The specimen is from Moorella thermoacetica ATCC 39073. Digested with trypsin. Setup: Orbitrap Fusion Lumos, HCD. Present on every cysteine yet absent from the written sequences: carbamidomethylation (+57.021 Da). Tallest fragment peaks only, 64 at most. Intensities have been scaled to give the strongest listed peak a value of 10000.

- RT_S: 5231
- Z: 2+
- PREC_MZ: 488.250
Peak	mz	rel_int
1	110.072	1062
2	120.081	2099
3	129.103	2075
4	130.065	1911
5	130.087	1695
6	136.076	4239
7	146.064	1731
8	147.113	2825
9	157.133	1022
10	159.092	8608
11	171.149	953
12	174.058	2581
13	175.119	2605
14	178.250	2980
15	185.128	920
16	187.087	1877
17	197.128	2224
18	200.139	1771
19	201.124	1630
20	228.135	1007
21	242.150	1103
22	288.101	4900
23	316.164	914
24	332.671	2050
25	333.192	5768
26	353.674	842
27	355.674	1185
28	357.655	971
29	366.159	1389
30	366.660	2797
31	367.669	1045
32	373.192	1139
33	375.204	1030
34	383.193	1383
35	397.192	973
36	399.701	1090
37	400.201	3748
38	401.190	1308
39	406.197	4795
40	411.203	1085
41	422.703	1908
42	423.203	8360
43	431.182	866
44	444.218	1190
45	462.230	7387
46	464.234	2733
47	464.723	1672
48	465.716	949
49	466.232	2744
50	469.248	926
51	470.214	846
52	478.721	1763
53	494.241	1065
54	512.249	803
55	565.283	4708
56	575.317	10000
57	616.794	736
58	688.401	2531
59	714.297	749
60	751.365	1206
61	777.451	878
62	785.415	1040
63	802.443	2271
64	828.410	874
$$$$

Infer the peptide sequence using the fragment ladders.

Taking the precursor at m/z 488.250 with its charge of 2+, we get a neutral mass of 974.485 Da.

The y series is read from the C-terminus and starts from water plus a proton (19.018):
y1 175.119: +156.101 = R
y3 333.192: +158.073 = a gap that fits A + S, or G + T (order open)
y4 462.230: +129.038 = E
y5 575.317: +113.087 = L/I
y6 688.401: +113.084 = L/I
y7 802.443: +114.042 = N
Last y -> MH+ (whole peptide): 173.05 = M with the terminal +42.01

From a start of one proton (1.007), the b ions read from the N-terminal end:
b1 174.058: +173.051 = M with the terminal +42.01
b2 288.101: +114.043 = N
b3 401.190: +113.089 = L/I

These steps get as far as (+42.01)-MNLLE[158.073 Da]R, leaving the gaps open. L = Leu or Ile.

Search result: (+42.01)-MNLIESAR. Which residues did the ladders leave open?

- SA: calculated 158.069, observed 158.073
The peptide's calculated mass is 974.486 Da.

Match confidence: 99%
Fragment ions: 146.06 = a1, 174.06 = b1, 175.12 = y1, 288.10 = b2, 316.16 = y3-NH3, 333.19 = y3, 373.19 = a3, 401.19 = b3, 444.22 = y4-H2O, 462.23 = y4, 575.32 = y5, 688.40 = y6, 785.42 = y7-NH3, 802.44 = y7